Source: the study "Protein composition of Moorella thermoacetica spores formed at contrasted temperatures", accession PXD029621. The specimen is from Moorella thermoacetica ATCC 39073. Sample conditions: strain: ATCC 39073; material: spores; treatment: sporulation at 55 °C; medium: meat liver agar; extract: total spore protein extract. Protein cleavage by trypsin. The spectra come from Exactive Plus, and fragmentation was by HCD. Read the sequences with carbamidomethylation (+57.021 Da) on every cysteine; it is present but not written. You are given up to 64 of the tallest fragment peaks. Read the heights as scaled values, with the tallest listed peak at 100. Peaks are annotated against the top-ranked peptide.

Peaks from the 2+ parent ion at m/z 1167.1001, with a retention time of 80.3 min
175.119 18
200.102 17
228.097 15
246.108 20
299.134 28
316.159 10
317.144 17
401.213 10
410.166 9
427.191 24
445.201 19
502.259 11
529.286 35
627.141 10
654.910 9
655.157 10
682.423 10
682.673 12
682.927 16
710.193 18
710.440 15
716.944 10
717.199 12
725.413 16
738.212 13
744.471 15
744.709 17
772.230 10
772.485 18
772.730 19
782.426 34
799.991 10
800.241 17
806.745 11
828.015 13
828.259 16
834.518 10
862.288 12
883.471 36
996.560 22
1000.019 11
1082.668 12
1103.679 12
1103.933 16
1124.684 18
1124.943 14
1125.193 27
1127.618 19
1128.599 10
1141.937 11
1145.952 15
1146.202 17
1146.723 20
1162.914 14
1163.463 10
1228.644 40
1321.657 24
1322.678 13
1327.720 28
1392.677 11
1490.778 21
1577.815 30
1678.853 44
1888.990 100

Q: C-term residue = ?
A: Arginine, i.e. R.

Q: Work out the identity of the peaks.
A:
y17 1888.990
y15 1678.853
y11 1228.644
y8 883.471
y4 529.286
y7 782.426
y14 1577.815
b4-H2O 299.134
y12 1327.720
b5-H2O 427.191
y9 996.560
y13 1490.778
b3 246.108
b5 445.201
y1 175.119
b4 317.144
int AQ 200.102
y6 725.413
b3-H2O 228.097
y18-H2O++ 1000.019

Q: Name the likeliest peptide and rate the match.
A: SGTAQPITSYVTMITGPVPAWR, 0.99